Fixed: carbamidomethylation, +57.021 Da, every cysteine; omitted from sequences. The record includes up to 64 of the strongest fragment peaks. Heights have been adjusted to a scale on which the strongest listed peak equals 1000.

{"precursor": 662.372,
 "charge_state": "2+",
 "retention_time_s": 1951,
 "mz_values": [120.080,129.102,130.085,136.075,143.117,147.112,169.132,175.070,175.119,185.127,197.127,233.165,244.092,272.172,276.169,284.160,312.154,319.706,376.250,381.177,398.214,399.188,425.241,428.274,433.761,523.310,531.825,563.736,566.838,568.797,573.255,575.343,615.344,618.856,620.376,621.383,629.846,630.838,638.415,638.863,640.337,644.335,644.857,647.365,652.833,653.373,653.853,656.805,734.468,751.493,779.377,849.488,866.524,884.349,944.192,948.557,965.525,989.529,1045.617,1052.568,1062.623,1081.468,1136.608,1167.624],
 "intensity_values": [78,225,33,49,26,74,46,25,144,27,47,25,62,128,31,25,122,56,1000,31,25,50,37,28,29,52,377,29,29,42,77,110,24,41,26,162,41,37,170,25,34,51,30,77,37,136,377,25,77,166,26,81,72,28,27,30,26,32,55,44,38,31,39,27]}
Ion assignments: y1+ +R = 175.119, y2+ +P = 272.172, y3+ +R = 428.274, y5+ +PL = 638.415, y6+ +L = 751.493, y6++ = 376.250, y7+ +D = 866.524, y7++ = 433.761, y9+ +PV = 1062.623, y9++ = 531.825, y10++ +S = 575.343, y11++ +S = 618.856, b2+ +SS = 175.070, b6+ = 573.255, b10+ = 1052.568, y5-NH3+ = 621.383, y6-NH3+ = 734.468, y7-NH3+ = 849.488, y8-NH3+ = 948.557, y9-NH3+ = 1045.617, y9-NH3++ = 523.310, y10-NH3++ = 566.838, b3-H2O+ = 244.092, precursor-H2O++ = 653.373, precursor-NH3++ = 653.853, int PV-CO = 169.132, int PV = 197.127, int SPV = 284.160, int PVD = 312.154, int SPVD = 399.188, int PVDL = 425.241
ID: SSSPVDLPLRPR, probability 0.99
Mods: none | Cleavages seen: 9 of 11 | Residues the ladder does not order: P4-V5, P8-L9

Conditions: Sample details: run type: standard. Fragmentation mode: HCD. Origin: chemical peptide synthesis.